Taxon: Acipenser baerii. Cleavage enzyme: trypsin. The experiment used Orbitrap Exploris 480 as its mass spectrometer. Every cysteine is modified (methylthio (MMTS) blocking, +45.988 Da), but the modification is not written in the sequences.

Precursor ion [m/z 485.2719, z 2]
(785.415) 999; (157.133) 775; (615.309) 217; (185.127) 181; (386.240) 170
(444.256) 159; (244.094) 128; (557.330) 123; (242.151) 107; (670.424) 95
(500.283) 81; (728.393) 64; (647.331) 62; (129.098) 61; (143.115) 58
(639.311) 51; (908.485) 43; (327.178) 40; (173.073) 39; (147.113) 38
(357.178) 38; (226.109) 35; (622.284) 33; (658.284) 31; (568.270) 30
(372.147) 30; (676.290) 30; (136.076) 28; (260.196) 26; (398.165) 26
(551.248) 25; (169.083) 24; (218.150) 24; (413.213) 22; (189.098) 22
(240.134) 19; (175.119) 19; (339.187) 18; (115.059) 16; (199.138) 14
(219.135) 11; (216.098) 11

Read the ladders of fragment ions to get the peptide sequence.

The precursor appears at m/z 485.2719 with charge 2+; its neutral mass is 968.529 Da.

For the y series, read from the C-terminus and start from water plus a proton (19.018):
y1 147.113: +128.095 = K
y2 218.150: +71.037 = A
y4 386.240: +168.090 = perhaps A + P (order unknown)
y5 500.283: +114.043 = N
y6 615.309: +115.026 = D
y7 728.393: +113.084 = L/I
y8 785.415: +57.022 = G
What is left from the last y ion to MH+: 184.12 = perhaps A + L/I (order unknown)

The b series goes from the N-terminus, and its starting value is a proton (1.007):
b2 185.127: +184.120 = perhaps A + L/I (order unknown)
b3 242.151: +57.024 = G

The steps fix [184.120]GLDN[168.090]AK, where a mass stands for residues that they leave open. Leu and Ile weigh the same, so both are written L.

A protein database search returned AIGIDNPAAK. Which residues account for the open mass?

184.120 = AI (calculated 184.121)
168.090 = PA (calculated 168.090)
Peptide mass: 968.529 Da (calculated).

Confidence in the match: almost certain
Labelled peaks: 147.113 y_1 | 157.133 a_2 | 185.127 b_2 | 218.150 y_2 | 240.134 int PAA | 242.151 b_3 | 386.240 y_4 | 398.165 int DNPA | 500.283 y_5 | 615.309 y_6 | 728.393 y_7 | 785.415 y_8